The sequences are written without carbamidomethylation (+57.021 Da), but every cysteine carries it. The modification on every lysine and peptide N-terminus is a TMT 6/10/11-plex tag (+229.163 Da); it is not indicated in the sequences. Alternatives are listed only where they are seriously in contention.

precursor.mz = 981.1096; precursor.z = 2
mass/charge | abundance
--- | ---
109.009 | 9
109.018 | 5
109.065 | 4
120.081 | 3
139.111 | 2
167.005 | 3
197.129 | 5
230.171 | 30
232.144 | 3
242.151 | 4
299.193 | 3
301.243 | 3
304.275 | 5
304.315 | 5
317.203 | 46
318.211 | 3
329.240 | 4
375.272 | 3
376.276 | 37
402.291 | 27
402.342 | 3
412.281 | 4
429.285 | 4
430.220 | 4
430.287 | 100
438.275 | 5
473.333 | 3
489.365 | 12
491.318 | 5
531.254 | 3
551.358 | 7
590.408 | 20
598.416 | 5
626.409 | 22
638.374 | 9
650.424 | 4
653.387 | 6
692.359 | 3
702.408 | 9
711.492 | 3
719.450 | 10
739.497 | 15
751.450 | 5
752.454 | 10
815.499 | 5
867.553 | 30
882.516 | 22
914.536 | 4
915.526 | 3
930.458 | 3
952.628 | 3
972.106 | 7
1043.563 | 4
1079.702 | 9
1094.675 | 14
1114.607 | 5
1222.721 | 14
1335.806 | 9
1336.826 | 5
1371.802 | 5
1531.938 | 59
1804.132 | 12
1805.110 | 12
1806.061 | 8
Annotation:
y1	376.276
y2	489.365
y3	590.408
y4	719.450
y5	882.516
y7	1094.675
y8	1222.721
y9	1335.806
y11	1531.938
b1	317.203
b2	430.287
b4	626.409
b5	739.497
b6	867.553
b8	1079.702
b10	1371.802
b2-H2O	412.281
a2	402.291
a4	598.416
precursor-H2O++	972.106
int(PV)	197.129
int(IQ)	242.151
int(PVIQ)	438.275
int(PVIQI)	551.358
int(PVIQIV)	650.424
whole tag	230.171
Call: SIPVIQIVYETLK
Confidence in the match: 0.99
Alternatives: none
Monoisotopic mass: 1960.2014 Da; Precursor error: +1.6 ppm; Intensity explained: 74%; Bonds covered: 10 of 12; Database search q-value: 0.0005; Observed mass: 1960.205 Da; Termini: one end was not made by the enzyme

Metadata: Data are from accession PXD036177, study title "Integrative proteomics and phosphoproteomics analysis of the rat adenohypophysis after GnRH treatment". The sample is from Rattus norvegicus. Conditions of this sample: material: adenohypophysis; multiplexed conditions: negative control and GnRH (gonadorelin) treated. Peptides were produced with trypsin as the protease. Acquisition: HCD on Q Exactive HF.